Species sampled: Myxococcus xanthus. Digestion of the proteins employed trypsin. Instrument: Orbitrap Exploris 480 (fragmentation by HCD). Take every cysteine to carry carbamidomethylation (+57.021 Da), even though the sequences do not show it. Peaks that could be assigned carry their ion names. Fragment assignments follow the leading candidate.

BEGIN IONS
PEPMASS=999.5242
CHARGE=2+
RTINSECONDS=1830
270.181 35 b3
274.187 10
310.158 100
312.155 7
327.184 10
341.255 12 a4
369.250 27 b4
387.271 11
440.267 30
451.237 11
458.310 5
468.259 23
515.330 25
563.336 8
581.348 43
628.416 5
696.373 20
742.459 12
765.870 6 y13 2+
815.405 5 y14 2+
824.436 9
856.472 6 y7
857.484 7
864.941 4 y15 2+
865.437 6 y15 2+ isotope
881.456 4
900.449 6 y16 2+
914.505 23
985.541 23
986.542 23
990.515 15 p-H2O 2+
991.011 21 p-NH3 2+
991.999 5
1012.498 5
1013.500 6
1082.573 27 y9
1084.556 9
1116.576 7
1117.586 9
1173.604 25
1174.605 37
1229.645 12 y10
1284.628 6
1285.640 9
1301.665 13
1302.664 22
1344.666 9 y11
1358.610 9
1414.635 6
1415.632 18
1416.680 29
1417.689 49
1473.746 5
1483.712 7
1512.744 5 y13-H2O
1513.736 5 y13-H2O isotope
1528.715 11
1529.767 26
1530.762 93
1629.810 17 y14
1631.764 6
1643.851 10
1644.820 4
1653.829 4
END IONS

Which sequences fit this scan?
VVAVVGEDFPEGHLNFLR
Estimated confidence: firm, 99%
Alternative assignments: none in contention

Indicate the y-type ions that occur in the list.
y7, y9, y10, y11, y13, y14, y15 and y16.

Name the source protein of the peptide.
Sugar kinase (BHS09_18345, A0AAE6KSY1), residues 44 to 61; the same sequence is also encoded elsewhere (other genes: 1).

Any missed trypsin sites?
None present.

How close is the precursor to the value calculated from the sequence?
With a calculated m/z of 999.5258, the error comes to -1.6 ppm.